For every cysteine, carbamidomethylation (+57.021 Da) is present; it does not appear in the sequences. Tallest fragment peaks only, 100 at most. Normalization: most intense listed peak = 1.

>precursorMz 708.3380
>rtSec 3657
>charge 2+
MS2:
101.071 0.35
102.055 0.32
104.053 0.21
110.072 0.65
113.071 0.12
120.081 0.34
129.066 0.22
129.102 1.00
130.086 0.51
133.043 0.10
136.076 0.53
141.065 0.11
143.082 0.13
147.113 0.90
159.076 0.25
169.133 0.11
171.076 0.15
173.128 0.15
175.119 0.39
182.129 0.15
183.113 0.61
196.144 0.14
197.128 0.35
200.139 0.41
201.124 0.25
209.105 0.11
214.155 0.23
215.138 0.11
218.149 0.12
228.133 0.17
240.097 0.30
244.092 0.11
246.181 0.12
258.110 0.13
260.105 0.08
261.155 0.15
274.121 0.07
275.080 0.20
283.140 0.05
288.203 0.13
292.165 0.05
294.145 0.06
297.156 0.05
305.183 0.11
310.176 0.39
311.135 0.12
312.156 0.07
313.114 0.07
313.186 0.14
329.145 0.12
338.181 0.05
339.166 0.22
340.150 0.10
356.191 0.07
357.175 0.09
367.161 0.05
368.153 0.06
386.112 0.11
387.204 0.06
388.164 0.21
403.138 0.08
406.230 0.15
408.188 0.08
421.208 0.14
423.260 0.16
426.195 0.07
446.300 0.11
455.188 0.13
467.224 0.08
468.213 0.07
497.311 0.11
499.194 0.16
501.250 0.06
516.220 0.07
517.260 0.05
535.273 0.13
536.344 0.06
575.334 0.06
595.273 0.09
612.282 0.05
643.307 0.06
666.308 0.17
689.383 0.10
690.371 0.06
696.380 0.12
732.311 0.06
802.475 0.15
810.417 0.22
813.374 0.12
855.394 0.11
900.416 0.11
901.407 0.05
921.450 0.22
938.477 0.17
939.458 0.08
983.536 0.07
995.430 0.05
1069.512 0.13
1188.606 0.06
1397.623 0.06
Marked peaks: y1 +K 147.113, y2 +Y 310.176, y3 +L 423.260, y4 +L 536.344, y5 +C 696.380, y6 +N 810.417, y7 +Q 938.477, y8 +M 1069.512, b2 +AS 159.076, y1-H2O 129.102, y1-NH3 130.086, y2-H2O 292.165, y3-NH3 406.230, y7-NH3 921.450, b2-H2O 141.065, b4-H2O 329.145, CLL internal 387.204, NCL internal 388.164, QNC internal 403.138, NCLL internal 501.250, imm(Q) 101.071, imm(M) 104.053, imm(C(cam)) 133.043, imm(Y) 136.076
Best candidate: ASSTMQNCLLYK
Confidence: almost certain
Other contenders: none close
Calculated mass: 1414.6585 Da; Cleavages seen: 9 of 11; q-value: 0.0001; Source protein: Dolichyl-diphosphooligosaccharide--protein glycosyltransferase subunit STT3A (A0A5K4F9E4); Observed mass: 1414.661 Da; Order taken from the database: A1-S2, S3-T4
Probably mixed in: QLNCSFMETSAK (2+), giving y2 218.149, y3 305.183, b3 356.191, b4 516.220, y5 535.273, y6 666.308, y8 900.416

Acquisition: The biological material was derived from Schistosoma mansoni. Sample details: material: male head; time: adult, 45 days after mouse infection; sex: male. Proteins were digested with trypsin.